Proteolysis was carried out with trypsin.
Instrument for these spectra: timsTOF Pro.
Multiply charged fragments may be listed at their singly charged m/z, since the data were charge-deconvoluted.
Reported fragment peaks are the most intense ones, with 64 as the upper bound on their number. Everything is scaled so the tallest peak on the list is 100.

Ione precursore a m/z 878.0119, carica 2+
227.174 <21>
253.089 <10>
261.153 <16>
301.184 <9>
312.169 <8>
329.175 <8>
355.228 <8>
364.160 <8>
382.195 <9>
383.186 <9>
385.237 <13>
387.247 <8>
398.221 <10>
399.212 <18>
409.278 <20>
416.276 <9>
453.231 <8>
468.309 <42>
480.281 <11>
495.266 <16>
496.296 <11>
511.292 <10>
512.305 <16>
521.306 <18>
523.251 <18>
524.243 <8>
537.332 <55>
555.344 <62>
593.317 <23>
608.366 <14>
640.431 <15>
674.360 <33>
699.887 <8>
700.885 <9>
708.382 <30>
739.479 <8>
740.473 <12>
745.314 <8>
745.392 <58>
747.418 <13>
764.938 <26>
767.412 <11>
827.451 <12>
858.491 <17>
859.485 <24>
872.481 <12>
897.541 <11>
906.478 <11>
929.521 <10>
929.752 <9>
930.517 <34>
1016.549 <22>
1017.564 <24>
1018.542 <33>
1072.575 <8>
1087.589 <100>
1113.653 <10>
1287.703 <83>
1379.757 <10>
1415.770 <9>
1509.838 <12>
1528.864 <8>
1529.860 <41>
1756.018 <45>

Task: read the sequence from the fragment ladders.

The precursor's neutral mass is 1754.009 Da, given m/z 878.0119 and charge 2+.

y ions in order from the C-terminus, measured from water plus a proton (19.018):
y2 261.153: +242.135 = a gap, perhaps E + L/I, or K + N
y3 398.221: +137.068 = H
y4 511.292: +113.071 = L/I
y5 674.360: +163.068 = Y
y6 745.392: +71.032 = A
y7 858.491: +113.099 = L/I
y8 929.521: +71.030 = A
y9 1016.549: +87.028 = S
y10 1087.589: +71.040 = A
y12 1287.703: +200.114 = a gap, perhaps L/I + S, or T + V
y13 1415.770: +128.067 = Q
y14 1528.864: +113.094 = L/I
Taking the last y ion from MH+ leaves 226.15 = perhaps L/I + L/I

b fragments, read from the N-terminus, starting with one proton (1.007):
b2 227.174: +226.167 = perhaps L/I + L/I
b4 468.309: +241.135 = a gap, perhaps L/I + Q
b5 555.344: +87.035 = S
b7 739.479: +184.135 = a gap, perhaps A + L/I
b9 897.541: +158.062 = a gap, perhaps A + S, or G + T

Joining the ladders at b 555.344 and y 1087.589: 113.09 = L/I

Together the steps give <gap 226.167>LQSLASALAYLH<gap 242.135>, with each open stretch written as its mass. Mass does not tell L from I, so L stands for either.

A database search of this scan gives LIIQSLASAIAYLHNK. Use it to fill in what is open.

Gap 226.167 -> LI (226.168)
Gap 242.135 -> NK (242.138)
Its calculated mass is 1754.009 Da, and the precursor gives 1754.009.

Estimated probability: 99%
Fragment annotation: {"227.174": "b2", "261.153": "y2", "398.221": "y3", "468.309": "b4", "511.292": "y4", "537.332": "b5-H2O", "555.344": "b5", "674.360": "y5", "708.382": "y13++", "739.479": "b7", "745.392": "y6", "764.938": "y14++", "858.491": "y7", "897.541": "b9", "929.521": "y8", "1016.549": "y9", "1087.589": "y10", "1287.703": "y12", "1415.770": "y13", "1528.864": "y14"}